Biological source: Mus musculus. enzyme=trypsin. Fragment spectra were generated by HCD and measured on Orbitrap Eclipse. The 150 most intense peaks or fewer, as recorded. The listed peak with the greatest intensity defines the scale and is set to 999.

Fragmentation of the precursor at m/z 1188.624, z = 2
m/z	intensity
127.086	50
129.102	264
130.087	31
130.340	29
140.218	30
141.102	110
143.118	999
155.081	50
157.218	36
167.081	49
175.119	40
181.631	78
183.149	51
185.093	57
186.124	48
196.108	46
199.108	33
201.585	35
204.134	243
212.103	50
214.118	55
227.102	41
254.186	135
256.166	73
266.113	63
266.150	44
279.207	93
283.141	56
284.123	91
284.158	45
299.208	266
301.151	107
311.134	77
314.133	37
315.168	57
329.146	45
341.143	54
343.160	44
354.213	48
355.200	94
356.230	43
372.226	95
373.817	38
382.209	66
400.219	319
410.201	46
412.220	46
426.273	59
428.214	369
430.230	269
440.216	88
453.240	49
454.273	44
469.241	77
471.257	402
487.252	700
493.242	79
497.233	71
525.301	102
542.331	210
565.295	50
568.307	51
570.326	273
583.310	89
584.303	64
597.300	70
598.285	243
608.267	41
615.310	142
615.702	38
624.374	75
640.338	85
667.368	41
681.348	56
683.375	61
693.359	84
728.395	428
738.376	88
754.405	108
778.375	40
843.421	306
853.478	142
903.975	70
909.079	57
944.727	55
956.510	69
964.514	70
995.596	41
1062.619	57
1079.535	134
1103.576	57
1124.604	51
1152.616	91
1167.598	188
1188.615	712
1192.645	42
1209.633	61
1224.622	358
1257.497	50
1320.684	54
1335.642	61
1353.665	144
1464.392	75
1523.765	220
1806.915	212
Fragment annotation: 204.134 [y2 +GK] | 430.230 [y4 +PE] | 487.252 [y5 +G] | 615.310 [y6 +Q] | 728.395 [y7 +L] | 843.421 [y8 +D] | 956.510 [y9 +I] | 1167.598 [y11 +PN] | 584.303 [y11^2+] | 1224.622 [y12 +G] | 1353.665 [y13 +E] | 1523.765 [y15 +GL] | 1806.915 [y18 +PSV] | 903.975 [y18^2+] | 1103.576 [y22^2+] | 299.208 [b2 +(+57.02)-IK] | 356.230 [b3 +G] | 471.257 [b4 +D] | 570.326 [b5 +V] | 754.405 [b7 +PS] | 853.478 [b8 +V] | 1152.616 [b11 +GLE] | 129.102 [y1-18] | 130.087 [y1-17] | 186.124 [y2-18] | 315.168 [y3-18] | 412.220 [y4-18] | 469.241 [y5-18] | 597.300 [y6-18] | 598.285 [y6-17] | 1335.642 [y13-18] | 568.307 [b11-17^2+] | 143.118 [a1] | 542.331 [a5] | 127.086 [internal GP-28] | 155.081 [internal GP] | 167.081 [internal PS-18] | 185.093 [internal PS] | 199.108 [internal PE-28] | 212.103 [internal PN] | 227.102 [internal PE] | 266.113 [internal EGP-18] | 266.150 [internal VPS-18] | 283.141 [internal QGP] | 284.123 [internal EGP] | 284.158 [internal VPS] | 301.151 [internal KGD] | 341.143 [internal GPEG] | 343.160 [internal NID] | 382.209 [internal GPNI] | 400.219 [internal KGDV] | 440.216 [internal PNID] | 583.310 [internal PSVGLE]
Top candidate: (+57.02)-IKGDVPSVGLEGPNIDLQGPEGK - 0.85
Elemental formula: C103H170N28O36
Explained intensity: 67%
Bonds covered: 17 of 22
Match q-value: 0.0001
Protein: AHNAK nucleoprotein (Ahnak, E9Q616)
Position in protein: 4988-5010